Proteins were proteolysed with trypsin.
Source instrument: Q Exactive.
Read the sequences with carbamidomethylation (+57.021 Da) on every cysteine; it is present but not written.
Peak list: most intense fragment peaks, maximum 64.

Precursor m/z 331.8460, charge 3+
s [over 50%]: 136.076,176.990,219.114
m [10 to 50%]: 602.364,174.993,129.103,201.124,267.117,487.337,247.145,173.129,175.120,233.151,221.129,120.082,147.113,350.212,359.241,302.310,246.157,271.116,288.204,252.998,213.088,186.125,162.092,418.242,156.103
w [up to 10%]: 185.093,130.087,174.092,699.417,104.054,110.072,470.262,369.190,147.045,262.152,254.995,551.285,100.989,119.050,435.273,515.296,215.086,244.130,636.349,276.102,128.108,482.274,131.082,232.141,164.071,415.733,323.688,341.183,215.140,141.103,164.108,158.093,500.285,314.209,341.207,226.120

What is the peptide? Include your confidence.
YMPDKLAR, secure

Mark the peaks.
y(1) = 175.120 | y(2) = 246.157 | y(3) = 359.241 | y(4) = 487.337 | y(5) = 602.364 | y(6) = 699.417 | y(6)^2+ = 350.212 | y(7)^2+ = 415.733 | y(1)-17 = 158.093 | y(6)-18^2+ = 341.207 | a(2) = 267.117 | internal PDK = 341.183 | immonium M = 104.054 | immonium Y = 136.076